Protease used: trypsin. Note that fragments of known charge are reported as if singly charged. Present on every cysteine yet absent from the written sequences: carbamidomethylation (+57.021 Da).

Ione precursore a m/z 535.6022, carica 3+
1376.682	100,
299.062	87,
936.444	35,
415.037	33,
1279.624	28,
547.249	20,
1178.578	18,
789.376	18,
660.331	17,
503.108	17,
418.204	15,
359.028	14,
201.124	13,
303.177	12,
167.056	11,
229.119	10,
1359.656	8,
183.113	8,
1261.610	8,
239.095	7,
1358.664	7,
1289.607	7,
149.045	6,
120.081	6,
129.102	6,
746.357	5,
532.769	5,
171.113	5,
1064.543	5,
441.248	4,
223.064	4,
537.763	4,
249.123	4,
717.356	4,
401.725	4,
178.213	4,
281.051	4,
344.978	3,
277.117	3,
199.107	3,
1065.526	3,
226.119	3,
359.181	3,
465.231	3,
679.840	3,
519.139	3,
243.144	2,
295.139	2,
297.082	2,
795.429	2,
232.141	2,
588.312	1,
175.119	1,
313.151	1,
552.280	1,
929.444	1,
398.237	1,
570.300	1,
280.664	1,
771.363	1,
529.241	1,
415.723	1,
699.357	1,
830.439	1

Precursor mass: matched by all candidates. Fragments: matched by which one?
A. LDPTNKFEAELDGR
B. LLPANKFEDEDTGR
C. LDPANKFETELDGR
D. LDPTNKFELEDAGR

D fits best.

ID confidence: 0.99
Matched peaks: F immonium 120.081; internal PT-CO 171.113; y1 175.119; internal PT 199.107; a2 201.124; b2 229.119; y2 232.141; internal NK 243.144; internal FE-CO 249.123; internal FE 277.117; internal PTN-H2O 295.139; y3 303.177; internal PTN 313.151; y4 418.204; internal PTNK 441.248; y5-H2O 529.241; y9 2+ 532.769; y5 547.249; internal PTNKF 588.312; y6 660.331; y12-H2O 2+ 679.840; internal PTNKFE 717.356; y13 2+ 746.357; y7-H2O 771.363; y7 789.376; y8 936.444; y9 1064.543; y10 1178.578; y11-H2O 1261.610; y11 1279.624; y12-H2O 1358.664; y12-NH3 1359.656; y12 1376.682